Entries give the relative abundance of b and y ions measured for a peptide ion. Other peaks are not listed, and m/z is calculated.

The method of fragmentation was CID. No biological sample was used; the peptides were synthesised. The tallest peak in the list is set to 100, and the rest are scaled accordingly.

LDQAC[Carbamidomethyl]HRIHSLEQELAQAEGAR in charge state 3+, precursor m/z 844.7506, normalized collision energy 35
```text
246.156 2 "y2"
303.178 12 "y3"
316.162 1 "y6^2+"
357.177 2 "b3"
363.155 2 "b6^2+"
408.222 2 "y8^2+"
428.214 4 "b4"
432.220 6 "y4"
441.206 5 "b7^2+"
497.748 5 "b8^2+"
503.257 19 "y5"
536.773 6 "y10^2+"
566.277 31 "b9^2+"
588.245 5 "b5"
601.294 11 "y11^2+"
609.793 5 "b10^2+"
631.316 24 "y6"
666.336 13 "b11^2+"
701.352 7 "y13^2+"
702.353 60 "y7"
725.304 11 "b6"
730.857 36 "b12^2+"
769.882 43 "y14^2+"
794.886 31 "b13^2+"
815.437 76 "y8"
826.424 100 "y15^2+"
859.407 51 "b14^2+"
881.405 9 "b7"
904.474 21 "y16^2+"
915.949 58 "b15^2+"
944.480 34 "y9"
951.468 38 "b16^2+"
994.489 21 "b8"
1015.497 30 "b17^2+"
1051.016 14 "b18^2+"
1053.019 32 "y18^2+"
1072.538 32 "y10"
1088.537 23 "y19^2+"
1131.548 10 "b9"
1144.048 9 "b20^2+"
1152.567 8 "y20^2+"
1201.581 31 "y11"
1210.080 6 "y21^2+"
1218.580 5 "b10"
1314.665 11 "y12"
1331.664 5 "b11"
1401.697 25 "y13"
1460.706 3 "b12"
1538.756 1 "y14"
1651.840 1 "y15"
1717.807 1 "b14"
1830.892 1 "b15"
1901.929 1 "b16"
```

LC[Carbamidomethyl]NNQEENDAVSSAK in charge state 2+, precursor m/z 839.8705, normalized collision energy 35
```text
274.122 13 "b2"
305.182 17 "y3"
392.214 64 "y4"
396.198 4 "y8^2+"
491.282 28 "y5"
502.208 28 "b4"
525.241 13 "y10^2+"
562.320 33 "y6"
630.266 24 "b5"
646.292 8 "y12^2+"
677.346 30 "y7"
703.313 49 "y13^2+"
759.309 35 "b6"
783.328 93 "y14^2+"
791.389 100 "y8"
920.432 87 "y9"
1002.395 4 "b8"
1049.475 69 "y10"
1117.422 34 "b9"
1177.533 37 "y11"
1188.459 23 "b10"
1287.527 45 "b11"
1291.576 29 "y12"
1374.559 16 "b12"
1405.619 34 "y13"
```

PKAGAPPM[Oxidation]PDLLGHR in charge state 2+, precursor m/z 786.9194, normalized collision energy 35
```text
226.155 2 "b2"
297.192 6 "b3"
310.182 1 "b7^2+"
312.178 1 "y2"
354.214 4 "b4"
369.199 5 "y3"
404.227 1 "y7^2+"
425.251 40 "b5"
432.226 1 "b9^2+"
482.283 5 "y4"
522.303 4 "b6"
526.271 4 "y9^2+"
546.281 2 "b11^2+"
574.798 55 "y10^2+"
595.367 38 "y5"
610.316 3 "y11^2+"
619.356 5 "b7"
631.334 4 "b13^2+"
674.346 15 "y13^2+"
710.394 4 "y6"
738.393 13 "y14^2+"
766.392 9 "b8"
807.447 15 "y7"
863.444 1 "b9"
954.483 2 "y8"
978.471 16 "b10"
1051.535 10 "y9"
1091.555 1 "b11"
1148.588 100 "y10"
1204.639 4 "b12"
1219.625 3 "y11"
1261.661 1 "b13"
1276.647 8 "y12"
1347.684 7 "y13"
1398.720 7 "b14"
1475.779 1 "y14"
```

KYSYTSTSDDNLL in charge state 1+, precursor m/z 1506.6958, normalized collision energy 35
```text
474.256 1 "y4"
542.261 2 "b4"
589.283 1 "y5"
643.309 5 "b5"
676.315 2 "y6"
730.341 6 "b6"
777.362 2 "y7"
831.388 12 "b7"
864.395 3 "y8"
918.420 10 "b8"
965.442 4 "y9"
1033.447 48 "b9"
1128.505 4 "y10"
1148.474 80 "b10"
1215.538 4 "y11"
1262.517 26 "b11"
1375.601 100 "b12"
1378.601 7 "y12"
```

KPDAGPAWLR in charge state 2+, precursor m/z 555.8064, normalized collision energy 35
```text
175.119 4 "y1"
226.155 28 "b2"
235.124 1 "b5^2+"
283.650 1 "b6^2+"
288.203 5 "y2"
319.169 1 "b7^2+"
321.690 2 "y5^2+"
341.182 21 "b3"
350.200 1 "y6^2+"
412.208 11 "b8^2+"
412.219 11 "b4"
443.233 1 "y8^2+"
468.751 1 "b9^2+"
469.241 9 "b5"
474.282 7 "y3"
491.759 89 "y9^2+"
545.319 2 "y4"
566.293 1 "b6"
637.330 3 "b7"
642.372 28 "y5"
699.394 45 "y6"
770.431 94 "y7"
823.410 6 "b8"
885.458 89 "y8"
936.494 10 "b9"
982.510 100 "y9"
```

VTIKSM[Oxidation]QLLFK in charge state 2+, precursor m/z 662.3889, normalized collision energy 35
```text
201.123 2 "b2"
294.181 29 "y2"
314.207 3 "b3"
402.718 2 "b7^2+"
407.265 14 "y3"
442.302 8 "b4"
459.260 6 "b8^2+"
505.789 37 "y8^2+"
515.802 8 "b9^2+"
520.349 15 "y4"
529.334 12 "b5"
562.331 78 "y9^2+"
612.855 33 "y10^2+"
648.408 5 "y5"
795.443 15 "y6"
804.428 8 "b7"
882.475 100 "y7"
917.512 14 "b8"
1010.570 32 "y8"
1030.597 39 "b9"
1123.654 9 "y9"
1177.665 19 "b10"
```

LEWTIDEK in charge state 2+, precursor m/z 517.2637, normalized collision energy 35
```text
147.113 1 "y1"
243.134 31 "b2"
252.637 1 "y4^2+"
276.155 8 "y2"
303.161 1 "y5^2+"
391.182 6 "y3"
396.200 6 "y6^2+"
429.213 5 "b3"
460.722 1 "y7^2+"
504.266 6 "y4"
530.261 2 "b4"
605.314 15 "y5"
643.345 2 "b5"
758.372 8 "b6"
791.393 100 "y6"
887.415 1 "b7"
920.436 5 "y7"
```

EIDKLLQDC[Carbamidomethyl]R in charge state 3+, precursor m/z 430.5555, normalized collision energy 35
```text
168.078 1 "y2^2+"
175.119 2 "y1"
225.592 9 "y3^2+"
243.134 2 "b2"
289.621 54 "y4^2+"
300.174 1 "b5^2+"
335.150 10 "y2"
346.163 18 "y5^2+"
356.716 2 "b6^2+"
358.161 1 "b3"
450.177 65 "y3"
466.753 14 "y7^2+"
478.258 1 "b8^2+"
486.256 1 "b4"
558.274 1 "b9^2+"
578.235 100 "y4"
580.808 6 "y9^2+"
599.340 1 "b5"
691.319 1 "y5"
712.424 1 "b6"
804.403 1 "y6"
840.483 1 "b7"
955.509 1 "b8"
```

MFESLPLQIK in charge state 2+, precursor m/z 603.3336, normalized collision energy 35
```text
260.197 8 "y2"
279.116 38 "b2"
299.700 2 "y5^2+"
356.242 1 "y6^2+"
388.255 11 "y3"
408.159 30 "b3"
464.279 2 "y8^2+"
495.191 13 "b4"
501.340 6 "y4"
537.813 15 "y9^2+"
598.392 16 "y5"
608.275 15 "b5"
705.328 1 "b6"
711.476 25 "y6"
798.508 70 "y7"
818.412 2 "b7"
927.551 100 "y8"
946.470 5 "b8"
1059.554 7 "b9"
1074.619 10 "y9"
```

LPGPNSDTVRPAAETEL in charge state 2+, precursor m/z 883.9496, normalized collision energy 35
```text
261.145 1 "y2"
268.166 1 "b3"
362.192 1 "y3"
365.218 1 "b4"
479.261 1 "b5"
491.235 1 "y4"
493.269 1 "y9^2+"
519.272 1 "b10^2+"
562.272 1 "y5"
566.293 1 "b6"
601.307 1 "y11^2+"
603.317 2 "b12^2+"
633.309 1 "y6"
638.836 3 "b13^2+"
644.823 1 "y12^2+"
681.320 9 "b7"
703.357 10 "b14^2+"
730.362 14 "y7"
750.370 8 "y14^2+"
753.881 6 "b15^2+"
778.881 10 "y15^2+"
782.368 1 "b8"
818.402 39 "b16^2+"
827.408 100 "y16^2+"
886.463 3 "y8"
985.531 4 "y9"
1037.537 11 "b10"
1086.579 21 "y10"
1134.590 1 "b11"
1201.606 7 "y11"
1205.627 2 "b12"
1276.664 2 "b13"
1288.638 7 "y12"
1402.681 2 "y13"
1405.707 3 "b14"
1499.734 4 "y14"
1506.755 1 "b15"
1556.755 13 "y15"
1635.797 1 "b16"
1653.808 1 "y16"
```

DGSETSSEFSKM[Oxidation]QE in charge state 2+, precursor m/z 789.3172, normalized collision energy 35
```text
260.088 1 "b3"
276.119 10 "y2"
389.130 4 "b4"
423.154 18 "y3"
490.178 6 "b5"
501.216 1 "y8^2+"
544.732 2 "y9^2+"
551.249 30 "y4"
577.210 7 "b6"
578.244 2 "b11^2+"
595.256 1 "y10^2+"
638.281 57 "y5"
651.761 18 "b12^2+"
659.777 5 "y11^2+"
664.242 6 "b7"
703.293 8 "y12^2+"
715.791 100 "b13^2+"
731.804 15 "y13^2+"
785.350 1 "y6"
793.285 2 "b8"
914.392 14 "y7"
940.353 25 "b9"
1001.424 21 "y8"
1027.385 21 "b10"
1088.456 21 "y9"
1155.480 30 "b11"
1189.504 16 "y10"
1302.515 36 "b12"
1318.547 1 "y11"
1405.579 1 "y12"
1430.574 1 "b13"
1462.600 1 "y13"
```

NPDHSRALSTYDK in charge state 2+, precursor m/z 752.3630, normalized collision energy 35
```text
212.103 1 "b2"
262.140 5 "y2"
327.130 2 "b3"
354.165 1 "b6^2+"
363.687 1 "y6^2+"
389.683 1 "b7^2+"
425.203 6 "y3"
446.225 2 "b8^2+"
464.189 2 "b4"
477.256 1 "y8^2+"
489.741 1 "b9^2+"
520.772 1 "y9^2+"
526.251 9 "y4"
540.265 5 "b10^2+"
551.221 1 "b5"
589.302 100 "y10^2+"
613.283 21 "y5"
621.797 8 "b11^2+"
646.815 54 "y11^2+"
679.310 76 "b12^2+"
695.341 24 "y12^2+"
707.322 4 "b6"
726.367 7 "y6"
778.359 3 "b7"
797.404 5 "y7"
891.443 19 "b8"
953.505 3 "y8"
978.475 4 "b9"
1040.537 9 "y9"
1079.523 5 "b10"
1177.596 14 "y10"
1242.586 8 "b11"
1292.623 2 "y11"
1357.613 9 "b12"
```

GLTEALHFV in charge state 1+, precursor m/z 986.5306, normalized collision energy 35
```text
401.203 1 "b4"
402.214 15 "y3"
472.240 1 "b5"
515.298 3 "y4"
585.324 3 "b6"
586.335 4 "y5"
715.377 3 "y6"
722.383 52 "b7"
816.425 4 "y7"
869.452 100 "b8"
```